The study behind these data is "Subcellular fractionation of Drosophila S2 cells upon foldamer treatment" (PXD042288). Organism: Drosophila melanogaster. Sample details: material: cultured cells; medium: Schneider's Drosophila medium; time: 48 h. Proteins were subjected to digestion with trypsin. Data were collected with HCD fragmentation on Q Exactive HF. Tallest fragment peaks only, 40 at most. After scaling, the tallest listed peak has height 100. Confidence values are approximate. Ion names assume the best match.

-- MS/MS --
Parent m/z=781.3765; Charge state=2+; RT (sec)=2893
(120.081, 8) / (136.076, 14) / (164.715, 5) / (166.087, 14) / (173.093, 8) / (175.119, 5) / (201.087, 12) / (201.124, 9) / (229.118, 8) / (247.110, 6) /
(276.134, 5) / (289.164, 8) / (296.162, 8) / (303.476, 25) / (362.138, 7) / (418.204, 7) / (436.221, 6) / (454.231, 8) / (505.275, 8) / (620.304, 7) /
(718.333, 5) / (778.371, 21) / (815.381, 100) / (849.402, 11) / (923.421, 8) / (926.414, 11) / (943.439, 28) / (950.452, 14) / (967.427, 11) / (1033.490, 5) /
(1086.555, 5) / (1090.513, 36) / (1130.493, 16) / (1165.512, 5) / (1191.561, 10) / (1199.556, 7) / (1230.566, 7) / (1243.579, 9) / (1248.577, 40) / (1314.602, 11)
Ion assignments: y1 at 175.119, y2 at 289.164, y3 at 418.204, y5 at 718.333, y6 at 815.381, y7 at 943.439, y8 at 1090.513, y9 at 1191.561, y10 at 1248.577, b2 at 201.087, y7-NH3 at 926.414, y10-H2O at 1230.566, b3-H2O at 296.162, b5-H2O at 454.231, a2 at 173.093, FQ internal at 276.134, imm F at 120.081
Peptide matches:
#1 EALGTFQPNWENR - 99%
Mods: none | Theoretical neutral mass: 1560.7321 Da | Precursor mass error: +4.1 ppm | Intensity explained: 57% | Cleavages seen: 10 of 12 | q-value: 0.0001 | Source protein: Probable prefoldin subunit 5 (Pfdn5, Q9VCZ8) | Protein positions: 57-69 | Measured neutral mass: 1560.738 Da | Stretches of unproven order: E1-A2, N9-W10